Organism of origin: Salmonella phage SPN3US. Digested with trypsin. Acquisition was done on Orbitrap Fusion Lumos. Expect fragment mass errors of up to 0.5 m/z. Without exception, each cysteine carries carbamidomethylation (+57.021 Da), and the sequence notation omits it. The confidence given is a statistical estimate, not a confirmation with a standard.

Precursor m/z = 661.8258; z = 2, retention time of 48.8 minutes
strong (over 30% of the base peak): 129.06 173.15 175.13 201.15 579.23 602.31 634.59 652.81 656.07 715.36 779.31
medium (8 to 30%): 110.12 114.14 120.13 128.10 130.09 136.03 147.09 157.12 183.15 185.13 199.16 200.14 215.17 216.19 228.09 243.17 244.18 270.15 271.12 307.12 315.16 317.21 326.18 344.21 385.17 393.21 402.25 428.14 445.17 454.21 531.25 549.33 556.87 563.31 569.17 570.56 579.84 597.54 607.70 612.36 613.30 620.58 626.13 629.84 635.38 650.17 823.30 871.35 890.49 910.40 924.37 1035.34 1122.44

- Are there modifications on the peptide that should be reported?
  No reportable modification.

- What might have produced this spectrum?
  VTSGAQPLDFCK, 99%

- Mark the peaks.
  imm(F) = 120.13, y1-H2O = 129.06, y1 = 147.09, a2 = 173.15, b2-H2O = 183.15, b2 = 201.15, b3-H2O = 270.15, y2 = 307.12, a4 = 317.21, y3 = 454.21, y4 = 569.17, y11++ = 612.36, precursor-H2O++ = 652.81, y6 = 779.31, y9 = 1035.34, y10 = 1122.44

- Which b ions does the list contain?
  b2.

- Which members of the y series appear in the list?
  y1, y2, y3, y4, y6, y9, y10 and y11.

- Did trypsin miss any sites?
  Zero missed sites.

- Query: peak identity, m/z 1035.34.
  You are looking at y9 at m/z 1035.34, which corresponds to the last 9 residues (GAQPLDFCK), charge 1+.